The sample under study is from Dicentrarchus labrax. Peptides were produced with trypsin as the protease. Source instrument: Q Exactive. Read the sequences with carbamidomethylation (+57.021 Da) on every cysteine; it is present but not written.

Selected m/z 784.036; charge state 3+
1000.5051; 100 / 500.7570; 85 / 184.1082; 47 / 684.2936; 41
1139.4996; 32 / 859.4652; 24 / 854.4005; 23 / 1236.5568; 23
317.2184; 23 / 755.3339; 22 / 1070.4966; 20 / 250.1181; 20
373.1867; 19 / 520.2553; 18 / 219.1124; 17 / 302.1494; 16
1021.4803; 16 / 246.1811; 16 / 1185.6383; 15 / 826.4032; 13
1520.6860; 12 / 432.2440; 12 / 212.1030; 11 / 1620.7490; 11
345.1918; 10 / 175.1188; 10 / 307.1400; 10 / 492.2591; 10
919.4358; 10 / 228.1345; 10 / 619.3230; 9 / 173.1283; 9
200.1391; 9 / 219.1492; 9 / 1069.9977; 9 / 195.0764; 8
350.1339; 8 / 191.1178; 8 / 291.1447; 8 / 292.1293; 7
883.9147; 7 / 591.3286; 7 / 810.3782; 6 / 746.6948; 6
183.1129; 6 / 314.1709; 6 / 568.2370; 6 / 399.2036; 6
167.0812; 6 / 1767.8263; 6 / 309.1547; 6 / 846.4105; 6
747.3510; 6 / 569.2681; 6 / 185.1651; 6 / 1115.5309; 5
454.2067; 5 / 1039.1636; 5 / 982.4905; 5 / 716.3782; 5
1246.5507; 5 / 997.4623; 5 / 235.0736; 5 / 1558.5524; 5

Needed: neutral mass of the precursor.
Evaluating 3 × (m/z − 1.00728) gives 2349.086 Da.

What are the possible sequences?
* NPPGFAFVEFEDPRDAEDAVK (confidence 0.99)

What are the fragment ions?
184.1082 a2
191.1178 internal-FA-CO
195.0764 b2-NH3
212.1030 b2
219.1124 internal-FA
246.1811 y2
291.1447 b3-H2O
292.1293 b3-NH3
302.1494 internal-PGF
309.1547 b3
317.2184 y3
373.1867 internal-PGFA
399.2036 internal-PPGF
432.2440 y4
500.7570 y9^2
520.2553 internal-PGFAF
569.2681 internal-PRDAE
619.3230 internal-PGFAFV
684.2936 internal-PRDAED
747.3510 y7
810.3782 y14^2
883.9147 y15^2
919.4358 y16^2
982.4905 y9-H2O
1000.5051 y9
1021.4803 y18^2
1069.9977 y19^2
1070.4966 y19^2+i
1115.5309 y10
1520.6860 y13

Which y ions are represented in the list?
y2, y3, y4, y7, y9, y10, y13, y14, y15, y16, y18 and y19.

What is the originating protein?
Splicing factor, arginine/serine-rich 7 (srsf7a, A0A8C4HK35), residues 50 to 70.